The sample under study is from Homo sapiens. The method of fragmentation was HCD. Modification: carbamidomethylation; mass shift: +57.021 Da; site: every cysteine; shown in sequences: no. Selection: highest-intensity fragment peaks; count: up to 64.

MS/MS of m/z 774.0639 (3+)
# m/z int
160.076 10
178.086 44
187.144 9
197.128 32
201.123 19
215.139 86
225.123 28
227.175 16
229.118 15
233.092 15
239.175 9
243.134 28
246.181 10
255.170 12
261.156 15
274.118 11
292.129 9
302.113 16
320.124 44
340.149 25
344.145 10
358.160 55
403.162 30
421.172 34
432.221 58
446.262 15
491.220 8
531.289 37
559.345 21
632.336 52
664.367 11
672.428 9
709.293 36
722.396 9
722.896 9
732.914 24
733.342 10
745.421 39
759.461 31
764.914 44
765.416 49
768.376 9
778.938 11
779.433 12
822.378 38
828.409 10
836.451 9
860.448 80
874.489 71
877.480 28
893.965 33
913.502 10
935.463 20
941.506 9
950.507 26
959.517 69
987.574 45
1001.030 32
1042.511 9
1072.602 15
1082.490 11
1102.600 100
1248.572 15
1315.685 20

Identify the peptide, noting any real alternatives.
[Acetyl]-YNTIDDLKDQIVDLTVGNNK
Chance of being right: 0.99

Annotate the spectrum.
261.156 → y2
432.221 → y4
531.289 → y5
632.336 → y6
745.421 → y7
860.448 → y8
959.517 → y9
1072.602 → y10
1315.685 → y12
722.396 → y13++
778.938 → y14++
836.451 → y15++
893.965 → y16++
950.507 → y17++
1001.030 → y18++
320.124 → b2
421.172 → b3
1248.572 → b10
941.506 → y9-H2O
302.113 → b2-H2O
403.162 → b3-H2O
178.086 → a1
292.129 → a2
187.144 → internal-TI-CO
197.128 → internal-TI-H2O
201.123 → internal-TV
215.139 → internal-TI
229.118 → internal-ID
344.145 → internal-IDD
722.896 → y13++ isotope
779.433 → y14++ isotope

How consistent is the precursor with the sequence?
The m/z calculates to 774.0604, so the error is +4.5 ppm.

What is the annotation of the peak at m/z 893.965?
mz=893.965; ion=y16++; description=the last 16 residues (DDLKDQIVDLTVGNNK), charge 2+

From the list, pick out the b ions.
b2, b3 and b10.